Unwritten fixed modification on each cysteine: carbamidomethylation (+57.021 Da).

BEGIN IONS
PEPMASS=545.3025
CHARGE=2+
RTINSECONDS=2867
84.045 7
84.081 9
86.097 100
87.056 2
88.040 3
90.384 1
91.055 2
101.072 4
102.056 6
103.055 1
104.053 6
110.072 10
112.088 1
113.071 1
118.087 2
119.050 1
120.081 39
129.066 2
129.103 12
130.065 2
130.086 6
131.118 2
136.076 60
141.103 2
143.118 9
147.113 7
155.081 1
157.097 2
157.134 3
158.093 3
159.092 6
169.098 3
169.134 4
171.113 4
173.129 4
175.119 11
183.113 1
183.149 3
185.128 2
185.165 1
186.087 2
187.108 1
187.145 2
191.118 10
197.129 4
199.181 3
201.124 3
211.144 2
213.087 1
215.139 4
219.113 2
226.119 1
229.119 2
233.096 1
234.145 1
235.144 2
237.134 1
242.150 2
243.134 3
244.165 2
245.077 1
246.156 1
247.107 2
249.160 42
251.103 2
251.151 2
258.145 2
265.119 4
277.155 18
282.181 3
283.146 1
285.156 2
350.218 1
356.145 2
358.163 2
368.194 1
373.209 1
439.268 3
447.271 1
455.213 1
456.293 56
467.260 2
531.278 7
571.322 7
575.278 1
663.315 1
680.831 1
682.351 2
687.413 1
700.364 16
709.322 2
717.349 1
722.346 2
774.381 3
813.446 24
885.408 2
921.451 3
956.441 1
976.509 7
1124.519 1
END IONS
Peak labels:
ion	m/z
y1	175.119
y2	246.156
y4	456.293
y5	571.322
y6	700.364
y7	813.446
y8	976.509
b2	277.155
y1-NH3	158.093
y4-NH3	439.268
y6-H2O	682.351
a2	249.160
LA-CO internal	157.134
PL-CO internal	183.149
LA internal	185.128
PL internal	211.144
DP internal	213.087
IE-CO internal	215.139
IE internal	243.134
ED internal	245.077
PLA internal	282.181
IED internal	358.163
IEDP internal	455.213
imm(E-H2O)	84.045
imm(L/I)	86.097
imm(D)	88.040
imm(E)	102.056
imm(R-NH3)	112.088
imm(Y)	136.076
Peptide: IYIEDPLAR
Match confidence: 99%
Modified residues: none; Monoisotopic mass: 1088.5866 Da; Precursor error: +3.5 ppm; Explained intensity: 63%; Bonds covered: 7 of 8; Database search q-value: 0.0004

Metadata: enzyme=trypsin. Fragmentation: HCD.